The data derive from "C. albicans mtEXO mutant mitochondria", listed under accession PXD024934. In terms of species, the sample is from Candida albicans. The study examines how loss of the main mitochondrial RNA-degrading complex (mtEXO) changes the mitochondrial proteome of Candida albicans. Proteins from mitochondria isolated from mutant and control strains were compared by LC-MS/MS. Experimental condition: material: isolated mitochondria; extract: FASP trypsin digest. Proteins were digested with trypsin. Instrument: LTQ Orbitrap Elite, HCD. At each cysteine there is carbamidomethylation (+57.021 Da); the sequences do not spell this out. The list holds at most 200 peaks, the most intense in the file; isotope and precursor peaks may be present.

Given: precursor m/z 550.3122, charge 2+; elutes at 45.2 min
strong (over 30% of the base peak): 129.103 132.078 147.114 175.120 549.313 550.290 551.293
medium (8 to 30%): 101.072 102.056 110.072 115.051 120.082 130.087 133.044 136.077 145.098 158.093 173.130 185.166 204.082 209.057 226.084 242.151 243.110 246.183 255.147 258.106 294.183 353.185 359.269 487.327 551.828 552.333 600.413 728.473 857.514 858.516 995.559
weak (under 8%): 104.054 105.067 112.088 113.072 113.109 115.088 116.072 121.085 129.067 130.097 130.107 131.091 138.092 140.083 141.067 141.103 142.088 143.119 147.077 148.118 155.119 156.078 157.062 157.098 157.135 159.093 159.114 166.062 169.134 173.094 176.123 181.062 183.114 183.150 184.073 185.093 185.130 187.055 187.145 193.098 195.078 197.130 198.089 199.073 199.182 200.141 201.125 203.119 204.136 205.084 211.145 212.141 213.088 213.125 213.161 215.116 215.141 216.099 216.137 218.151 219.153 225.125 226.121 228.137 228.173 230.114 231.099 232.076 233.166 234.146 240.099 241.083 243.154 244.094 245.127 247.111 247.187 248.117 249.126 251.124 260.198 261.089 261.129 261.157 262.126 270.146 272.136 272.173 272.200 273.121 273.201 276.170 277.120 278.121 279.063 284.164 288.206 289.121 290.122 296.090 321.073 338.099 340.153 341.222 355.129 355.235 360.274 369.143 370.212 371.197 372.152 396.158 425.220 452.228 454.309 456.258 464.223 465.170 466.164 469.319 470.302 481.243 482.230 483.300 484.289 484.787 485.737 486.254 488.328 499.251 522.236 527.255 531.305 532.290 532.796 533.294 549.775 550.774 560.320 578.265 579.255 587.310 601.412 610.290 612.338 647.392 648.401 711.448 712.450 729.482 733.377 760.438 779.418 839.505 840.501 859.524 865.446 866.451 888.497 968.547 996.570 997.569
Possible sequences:
1. NQEQLQIVK	99%
Mods: none | Elemental formula: C47H82N14O16 | Calculated mass: 1098.6033 Da | Error: +5.9 ppm | Backbone bonds with an ion: 7 of 8 | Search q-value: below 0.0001 | Protein match: Prefoldin subunit 3 (CAALFM_C305120CA, A0A1D8PK48) | Position in protein: 143-151 | Order not fixed by the main ion series: N1-Q2
Fragment assignments:
mz,ion
147.114,y1
246.183,y2
359.269,y3
487.327,y4
600.413,y5
728.473,y6
857.514,y7
243.110,b2
372.152,b3
129.103,y1-H2O
130.087,y1-NH3
228.173,y2-H2O
469.319,y4-H2O
470.302,y4-NH3
711.448,y6-NH3
839.505,y7-H2O
968.547,y8-NH3
484.289,y8-H2O²⁺
226.084,b2-NH3
355.129,b3-NH3
215.116,a2
341.222,QIV internal
353.185,EQL-H2O internal
355.235,LQI internal
370.212,QLQ internal
371.197,EQL internal
454.309,LQIV internal
499.251,QEQL internal
101.072,immonium Q
102.056,immonium E
130.107,y1-H2O iso1
131.091,y1-NH3 iso1
148.118,y1 iso1
247.187,y2 iso1
360.274,y3 iso1
484.787,y8-H2O²⁺ iso1
488.328,y4 iso1
601.412,y5 iso1
712.450,y6-NH3 iso1
729.482,y6 iso1
840.501,y7-H2O iso1
858.516,y7 iso1
859.524,y7 iso2